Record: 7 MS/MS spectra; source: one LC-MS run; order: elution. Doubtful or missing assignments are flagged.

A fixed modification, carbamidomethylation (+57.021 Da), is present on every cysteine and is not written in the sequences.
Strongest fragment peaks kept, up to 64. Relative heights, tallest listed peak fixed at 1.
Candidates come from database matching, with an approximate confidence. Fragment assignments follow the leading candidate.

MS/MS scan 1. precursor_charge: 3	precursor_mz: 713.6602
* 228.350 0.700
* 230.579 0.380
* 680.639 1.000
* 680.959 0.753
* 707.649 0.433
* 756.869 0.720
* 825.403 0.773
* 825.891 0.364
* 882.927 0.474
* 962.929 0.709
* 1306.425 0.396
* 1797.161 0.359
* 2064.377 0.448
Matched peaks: 756.869 = y14^2 | 825.403 = y15^2 +H | 882.927 = y16^2 +D | 962.929 = y17^2 +C | 707.649 = parent-17^3
Candidate peptides:
- VNCDHGPRPSCANSQSPVR with an M+1 precursor - weak
Neutral mass: 2137.959 Da (M+1 peak)

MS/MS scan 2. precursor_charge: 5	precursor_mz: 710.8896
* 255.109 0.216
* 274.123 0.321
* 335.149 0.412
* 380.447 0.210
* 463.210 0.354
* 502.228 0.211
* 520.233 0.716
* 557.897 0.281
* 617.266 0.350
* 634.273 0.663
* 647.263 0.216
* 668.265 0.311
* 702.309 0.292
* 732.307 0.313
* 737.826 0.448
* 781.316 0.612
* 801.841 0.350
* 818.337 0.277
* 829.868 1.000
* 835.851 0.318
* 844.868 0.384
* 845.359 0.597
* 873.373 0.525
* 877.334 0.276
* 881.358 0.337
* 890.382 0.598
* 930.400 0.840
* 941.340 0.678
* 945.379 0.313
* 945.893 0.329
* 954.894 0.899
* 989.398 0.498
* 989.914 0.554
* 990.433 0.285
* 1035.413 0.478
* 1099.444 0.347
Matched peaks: 335.149 = y2 +CR | 463.210 = y3 +Q | 520.233 = y4 +G | 634.273 = y5 +N | 781.316 = y6 +M(ox) | 941.340 = y7 +C | 890.382 = b15^2 | 954.894 = b16^2 +E | 990.433 = y8-64 | 877.334 = y14-17^2 | 945.893 = b16-18^2
Candidate peptides:
- GYSPTPDHRHCQDIDECQQGNLCM(ox)NGQCR with an M+1 precursor - moderate
- GYSPTPDHRHCQDIDECQ(deam)QGNLCM(ox)NGQCR - very weak
Taxon: Mus musculus | Neutral mass: 3549.412 Da (M+1 peak)

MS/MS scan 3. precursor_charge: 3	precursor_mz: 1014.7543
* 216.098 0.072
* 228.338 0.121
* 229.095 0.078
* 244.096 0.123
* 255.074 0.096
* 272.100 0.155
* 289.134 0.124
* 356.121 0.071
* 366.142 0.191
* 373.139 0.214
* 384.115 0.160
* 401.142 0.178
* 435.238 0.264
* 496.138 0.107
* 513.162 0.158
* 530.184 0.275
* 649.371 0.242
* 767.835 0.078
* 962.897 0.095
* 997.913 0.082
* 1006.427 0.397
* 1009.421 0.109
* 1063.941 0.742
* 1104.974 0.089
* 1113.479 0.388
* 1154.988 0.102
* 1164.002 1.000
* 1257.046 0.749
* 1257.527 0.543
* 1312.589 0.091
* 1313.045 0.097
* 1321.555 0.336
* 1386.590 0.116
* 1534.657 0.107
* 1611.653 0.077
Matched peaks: 435.238 = y3 +CKK | 649.371 = y5 +TI | 962.897 = y15^2 | 1006.427 = y16^2 +S | 1063.941 = y17^2 +D | 1113.479 = y18^2 +V | 1164.002 = y19^2 +T | 1257.046 = y20^2 +W | 1321.555 = y21^2 +E | 272.100 = b2 +(carb)-NN | 401.142 = b3 +E | 530.184 = b4 +E | 997.913 = y16-17^2 | 1104.974 = y18-17^2 | 1154.988 = y19-18^2 | 1313.045 = y21-17^2 | 255.074 = b2-17 | 384.115 = b3-17 | 513.162 = b4-17 | 216.098 = NE-28 internal | 244.096 = NE internal | 289.134 = CK internal
Candidate peptides:
- (carb)-NNEEWTVDSCTECHCQNSVTICKK - very weak
Neutral mass: 3041.241 Da

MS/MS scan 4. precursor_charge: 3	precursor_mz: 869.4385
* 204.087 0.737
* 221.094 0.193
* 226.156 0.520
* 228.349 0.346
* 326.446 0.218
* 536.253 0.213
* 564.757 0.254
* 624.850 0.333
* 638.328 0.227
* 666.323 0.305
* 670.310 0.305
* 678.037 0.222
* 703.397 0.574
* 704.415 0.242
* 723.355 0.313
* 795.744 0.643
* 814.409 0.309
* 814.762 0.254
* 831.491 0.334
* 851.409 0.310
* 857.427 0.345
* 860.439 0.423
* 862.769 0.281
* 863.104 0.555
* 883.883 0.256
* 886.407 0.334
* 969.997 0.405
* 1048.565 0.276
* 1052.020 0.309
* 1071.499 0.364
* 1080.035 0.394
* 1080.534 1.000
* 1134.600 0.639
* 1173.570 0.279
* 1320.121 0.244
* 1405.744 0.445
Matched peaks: 703.397 = y7 | 831.491 = y8 +K | 1134.600 = y11 +STD | 1405.744 = y14 +GTL | 969.997 = y20^2 | 1080.035 = y22^2 +GY | 221.094 = b2 +YG | 666.323 = b6 | 723.355 = b7 +G | 886.407 = b8 +Y | 1071.499 = b10 +GQ | 536.253 = b10^2 | 564.757 = b11^2 +G | 670.310 = b14-18^2 | 638.328 = a6 | 862.769 = parent-18^3 | 863.104 = parent-17^3 | 226.156 = PK internal | 1080.534 = y22^2 13C
Candidate peptides:
- YGPKGYGYGQGAGTLSTDKGESLGIK with an M+2 precursor - strong
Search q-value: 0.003 | Taxon: Mus musculus | Neutral mass: 2605.294 Da (M+2 peak)

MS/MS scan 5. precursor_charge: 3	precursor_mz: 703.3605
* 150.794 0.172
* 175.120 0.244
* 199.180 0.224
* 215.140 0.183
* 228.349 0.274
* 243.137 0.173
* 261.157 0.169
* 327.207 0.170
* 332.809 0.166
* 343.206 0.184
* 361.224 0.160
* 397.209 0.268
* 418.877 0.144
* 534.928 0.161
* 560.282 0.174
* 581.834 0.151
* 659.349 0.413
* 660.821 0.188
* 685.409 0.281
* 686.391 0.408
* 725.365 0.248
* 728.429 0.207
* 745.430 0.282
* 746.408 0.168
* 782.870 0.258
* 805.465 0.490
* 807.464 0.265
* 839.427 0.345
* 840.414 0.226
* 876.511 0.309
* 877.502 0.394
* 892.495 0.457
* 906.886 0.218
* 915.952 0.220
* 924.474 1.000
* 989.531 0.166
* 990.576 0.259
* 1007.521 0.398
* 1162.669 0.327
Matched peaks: 261.157 = y2 +NK | 745.430 = y6 | 892.495 = y7 +F | 1007.521 = y8 +D | 725.365 = y12^2 | 782.870 = y13^2 +D | 839.427 = y14^2 +I | 924.474 = y16^2 +GL | 659.349 = y17^3 +K | 989.531 = y8-18 | 915.952 = y16-17^2 | 840.414 = b8-18
Candidate peptides:
- MKGLIDEANQDFTNRINK with an M+1 precursor - strong
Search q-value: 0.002 | Taxon: Mus musculus | Neutral mass: 2107.060 Da (M+1 peak)

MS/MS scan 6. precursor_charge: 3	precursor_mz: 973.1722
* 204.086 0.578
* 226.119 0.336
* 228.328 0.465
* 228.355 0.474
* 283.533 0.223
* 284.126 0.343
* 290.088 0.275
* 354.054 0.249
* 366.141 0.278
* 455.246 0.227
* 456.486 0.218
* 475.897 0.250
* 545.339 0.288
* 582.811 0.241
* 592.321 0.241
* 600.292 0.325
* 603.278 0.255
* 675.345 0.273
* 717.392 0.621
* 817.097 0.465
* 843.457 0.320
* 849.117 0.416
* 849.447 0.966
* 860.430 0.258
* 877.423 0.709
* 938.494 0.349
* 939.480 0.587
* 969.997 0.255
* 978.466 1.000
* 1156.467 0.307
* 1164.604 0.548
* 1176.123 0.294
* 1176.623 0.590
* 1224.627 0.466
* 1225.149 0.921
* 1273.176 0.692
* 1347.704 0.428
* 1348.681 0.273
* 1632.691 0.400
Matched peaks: 600.292 = y5 | 939.480 = y8 +PQ(deam)I | 1348.681 = y12 | 1176.123 = y22^2 | 1273.176 = y24^2 +PP | 284.126 = b3-18 | 1176.623 = y22^2 13C
Candidate peptides:
- DVSAPPPVSKPPAPTQPSPQPQ(deam)IPCPAR - moderate
- DVSAPPPVSKPPAPTQPSPQ(deam)PQIPCPAR - very weak
Taxon: Mus musculus | Neutral mass: 2916.495 Da

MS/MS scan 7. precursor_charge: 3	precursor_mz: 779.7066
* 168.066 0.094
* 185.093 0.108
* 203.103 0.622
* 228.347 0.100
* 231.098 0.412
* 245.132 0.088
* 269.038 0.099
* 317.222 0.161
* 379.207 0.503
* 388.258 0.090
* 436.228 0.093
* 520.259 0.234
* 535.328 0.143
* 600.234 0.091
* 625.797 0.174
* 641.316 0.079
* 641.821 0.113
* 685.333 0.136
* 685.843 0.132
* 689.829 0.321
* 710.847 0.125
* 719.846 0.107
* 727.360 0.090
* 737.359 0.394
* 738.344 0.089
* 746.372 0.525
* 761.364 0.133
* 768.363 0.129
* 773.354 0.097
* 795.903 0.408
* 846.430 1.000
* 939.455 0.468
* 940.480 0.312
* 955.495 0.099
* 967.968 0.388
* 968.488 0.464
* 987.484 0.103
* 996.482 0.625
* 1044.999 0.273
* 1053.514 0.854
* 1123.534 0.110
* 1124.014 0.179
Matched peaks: 379.207 = y3 +FGR | 737.359 = y7 | 625.797 = y11^2 | 689.829 = y12^2 +Q | 746.372 = y13^2 +I | 795.903 = y14^2 +V | 846.430 = y15^2 +T | 939.455 = y16^2 +W | 967.968 = y17^2 +G | 996.482 = y18^2 +G | 1053.514 = y19^2 +N | 231.098 = b2 +TE | 987.484 = y18-18^2 | 1044.999 = y19-17^2 | 203.103 = a2 | 773.354 = parent-18^3
Candidate peptides:
- TENGGWTVIQNRQDGSVDFGR with an M+1 precursor - very strong
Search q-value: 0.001 | Taxon: Mus musculus | Neutral mass: 2336.098 Da (M+1 peak)

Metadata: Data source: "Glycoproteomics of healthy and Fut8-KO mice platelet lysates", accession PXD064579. Derived from Mus musculus. Experimental condition: material: platelet lysate; extract: HILIC glycopeptide enrichment of tryptic peptides. Proteolysis was carried out with trypsin. Spectra were acquired by HCD fragmentation; the instrument was Orbitrap Exploris 480.